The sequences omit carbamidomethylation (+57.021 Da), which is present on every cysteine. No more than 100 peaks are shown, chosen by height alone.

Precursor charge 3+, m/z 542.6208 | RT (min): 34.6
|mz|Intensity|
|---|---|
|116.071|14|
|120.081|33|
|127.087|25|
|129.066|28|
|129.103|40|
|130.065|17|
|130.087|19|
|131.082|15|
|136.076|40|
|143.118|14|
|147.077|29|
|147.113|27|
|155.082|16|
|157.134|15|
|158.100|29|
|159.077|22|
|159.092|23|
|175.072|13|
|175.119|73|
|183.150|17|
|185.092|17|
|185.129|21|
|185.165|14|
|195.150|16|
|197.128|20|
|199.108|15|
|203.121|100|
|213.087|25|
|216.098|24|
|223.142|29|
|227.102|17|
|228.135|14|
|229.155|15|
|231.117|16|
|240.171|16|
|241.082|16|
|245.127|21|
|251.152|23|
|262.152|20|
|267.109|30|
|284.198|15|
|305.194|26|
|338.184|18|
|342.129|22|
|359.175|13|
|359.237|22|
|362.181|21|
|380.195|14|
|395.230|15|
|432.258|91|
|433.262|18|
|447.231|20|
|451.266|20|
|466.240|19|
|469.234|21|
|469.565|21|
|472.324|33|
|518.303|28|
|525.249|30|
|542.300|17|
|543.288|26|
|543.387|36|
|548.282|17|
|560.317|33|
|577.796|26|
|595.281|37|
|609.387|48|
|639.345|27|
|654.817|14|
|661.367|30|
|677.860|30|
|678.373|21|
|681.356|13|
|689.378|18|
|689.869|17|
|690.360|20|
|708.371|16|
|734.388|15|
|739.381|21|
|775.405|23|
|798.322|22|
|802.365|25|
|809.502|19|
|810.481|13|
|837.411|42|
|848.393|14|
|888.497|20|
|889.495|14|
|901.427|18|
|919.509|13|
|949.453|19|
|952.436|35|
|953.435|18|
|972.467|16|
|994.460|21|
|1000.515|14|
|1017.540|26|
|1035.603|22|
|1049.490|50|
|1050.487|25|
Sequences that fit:
1. MVQLHELNTQGISR (high)
Mods: none; Formula: C68H116N22O22S; Monoisotopic mass: 1624.8355 Da; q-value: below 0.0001; Residues the ladder does not order: M1-V2, G11-I12
Peak labels:
ion	m/z
y1	175.119
y2	262.152
y4	432.258
y5	560.317
y6	661.367
y7	775.405
y8	888.497
y9	1017.540
y10(2+)	577.796
b2	231.117
b3	359.175
y2-NH3	245.127
y9-NH3	1000.515
a2	203.121
internal LHE-H2O	362.181
internal LHE	380.195
y4+i	433.262
y8+i	889.495

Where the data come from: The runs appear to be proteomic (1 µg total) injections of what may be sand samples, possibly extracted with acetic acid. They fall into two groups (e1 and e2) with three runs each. Enzyme used for proteolysis: trypsin. Note that fragmentation was by HCD.